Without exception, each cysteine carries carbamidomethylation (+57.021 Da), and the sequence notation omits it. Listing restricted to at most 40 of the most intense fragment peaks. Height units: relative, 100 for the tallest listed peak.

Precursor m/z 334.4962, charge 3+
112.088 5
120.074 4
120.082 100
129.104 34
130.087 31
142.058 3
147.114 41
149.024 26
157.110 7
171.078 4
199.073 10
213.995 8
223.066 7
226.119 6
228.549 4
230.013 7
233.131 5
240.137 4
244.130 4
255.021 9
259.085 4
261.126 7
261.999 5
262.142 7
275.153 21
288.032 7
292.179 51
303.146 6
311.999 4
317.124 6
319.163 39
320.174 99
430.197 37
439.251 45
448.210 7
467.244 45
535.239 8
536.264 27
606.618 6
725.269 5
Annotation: {"y1": 147.114, "y2": 262.142, "y3": 319.163, "y4": 448.210, "y5": 535.239, "b2": 320.174, "b3": 467.244, "y1-H2O": 129.104, "y1-NH3": 130.087, "y2-H2O": 244.130, "y4-H2O": 430.197, "b2-NH3": 303.146, "b4-H2O": 536.264, "a2": 292.179, "a3": 439.251, "R-NH3 immonium": 112.088, "F immonium": 120.082}
Best candidate: RYFSEGDK, probability 99%
Elemental formula: C44H64N12O15 | Mass error: +5.3 ppm | Intensity explained: 77% | Cleavages seen: 6 of 7 | Source protein: Inosine-5'-monophosphate dehydrogenase 1 (IMPDH1, P20839) | Position in protein: 429-436 | Measured neutral mass: 1000.467 Da | Order not shown by the fragments: R1-Y2

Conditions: The biological material was derived from Homo sapiens. Digestion: trypsin. Ion dissociation was performed by HCD.